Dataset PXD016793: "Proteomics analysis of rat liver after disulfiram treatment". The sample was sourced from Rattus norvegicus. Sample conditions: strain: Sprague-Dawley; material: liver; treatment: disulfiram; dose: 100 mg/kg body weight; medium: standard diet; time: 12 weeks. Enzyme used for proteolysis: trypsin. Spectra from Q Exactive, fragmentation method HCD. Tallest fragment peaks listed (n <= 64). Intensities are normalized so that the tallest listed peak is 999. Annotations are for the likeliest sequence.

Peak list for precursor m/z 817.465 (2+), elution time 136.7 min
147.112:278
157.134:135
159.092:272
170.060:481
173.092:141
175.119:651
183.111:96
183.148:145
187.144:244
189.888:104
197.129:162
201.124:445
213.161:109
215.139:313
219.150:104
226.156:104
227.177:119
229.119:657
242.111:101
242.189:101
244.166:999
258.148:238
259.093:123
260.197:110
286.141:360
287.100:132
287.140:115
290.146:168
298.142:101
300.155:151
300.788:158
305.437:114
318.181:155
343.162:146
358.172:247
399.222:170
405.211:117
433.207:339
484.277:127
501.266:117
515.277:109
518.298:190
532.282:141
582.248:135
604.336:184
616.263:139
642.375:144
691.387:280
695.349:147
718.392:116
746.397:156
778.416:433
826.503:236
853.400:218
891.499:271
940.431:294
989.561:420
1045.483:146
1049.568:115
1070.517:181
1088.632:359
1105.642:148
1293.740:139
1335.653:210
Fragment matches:
  147.112 y1
  201.124 a2
  226.156 y2-H2O
  229.119 b2
  244.166 y2
  286.141 internal DLG
  300.155 internal LAD
  318.181 internal LGF
  399.222 b4
  433.207 internal DLGF
  642.375 y6
  826.503 y8
  989.561 y9
  1088.632 y10
First choice: LDLGFVYALADLVPK
Est. probability: 98%
Modifications: none
Formula: C79H124N16O21
Theoretical neutral mass: 1632.9127 Da
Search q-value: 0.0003
Stretches of unproven order: L1-D2, L3-G4, A8-L9, A10-V13